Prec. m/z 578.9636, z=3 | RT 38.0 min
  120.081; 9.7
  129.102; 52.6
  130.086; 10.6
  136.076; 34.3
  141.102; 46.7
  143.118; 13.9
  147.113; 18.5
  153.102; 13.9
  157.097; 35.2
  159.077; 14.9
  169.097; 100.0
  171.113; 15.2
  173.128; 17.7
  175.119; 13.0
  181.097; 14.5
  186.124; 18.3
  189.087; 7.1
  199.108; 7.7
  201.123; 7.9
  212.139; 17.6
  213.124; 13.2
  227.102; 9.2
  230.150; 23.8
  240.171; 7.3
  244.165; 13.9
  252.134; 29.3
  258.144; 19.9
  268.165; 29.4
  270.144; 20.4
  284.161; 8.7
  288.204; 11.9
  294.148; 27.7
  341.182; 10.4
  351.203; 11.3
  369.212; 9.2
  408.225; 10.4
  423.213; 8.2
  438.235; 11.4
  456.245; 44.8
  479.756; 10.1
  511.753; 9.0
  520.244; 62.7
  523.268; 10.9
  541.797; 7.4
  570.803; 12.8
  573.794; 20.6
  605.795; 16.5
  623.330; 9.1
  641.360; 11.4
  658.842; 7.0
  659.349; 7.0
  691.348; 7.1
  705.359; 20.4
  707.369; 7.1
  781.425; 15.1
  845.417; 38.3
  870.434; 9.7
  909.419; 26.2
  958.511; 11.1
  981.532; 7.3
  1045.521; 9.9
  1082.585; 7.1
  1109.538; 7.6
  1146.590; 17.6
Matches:
* VGTPAVTSLGM(ox)GKPEM(ox)K (0.99)
Mods: oxidation on M11 and oxidation on M16
Elemental formula: C73H127N19O25S2
Explained intensity: 49%
Backbone bonds with an ion: 10 of 16
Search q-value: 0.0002
Measured neutral mass: 1733.869 Da
Stretches of unproven order: V1-G2, P4-V6, G10-M11, G12-K13, P14-E15
Fragment matches:
147.113: y1 +K
294.148: y2 +M(ox)
520.244: y4 +PE
705.359: y6 +GK
909.419: y8 +GM(ox)
511.753: y9++ +L
1109.538: y10 +S
605.795: y11++ +T
157.097: b2 +VG
258.144: b3 +T
130.086: y1-NH3
456.245: y4-CH4SO
641.360: y6-CH4SO
845.417: y8-CH4SO
479.756: y9-CH4SO++
1146.590: y11-CH4SO
573.794: y11-CH4SO++
408.225: b5-H2O
129.102: a2
230.150: a3
252.134: int. TPA-H2O
268.165: int. PAV
270.144: int. TPA
369.212: int. TPAV

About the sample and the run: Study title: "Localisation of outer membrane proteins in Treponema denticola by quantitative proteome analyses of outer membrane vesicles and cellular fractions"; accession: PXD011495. The sample is from Treponema denticola ATCC 35405. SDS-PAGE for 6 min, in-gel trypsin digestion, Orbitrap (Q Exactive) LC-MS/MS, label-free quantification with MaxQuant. Proteins were subjected to digestion with trypsin. Instrument of acquisition: Q Exactive.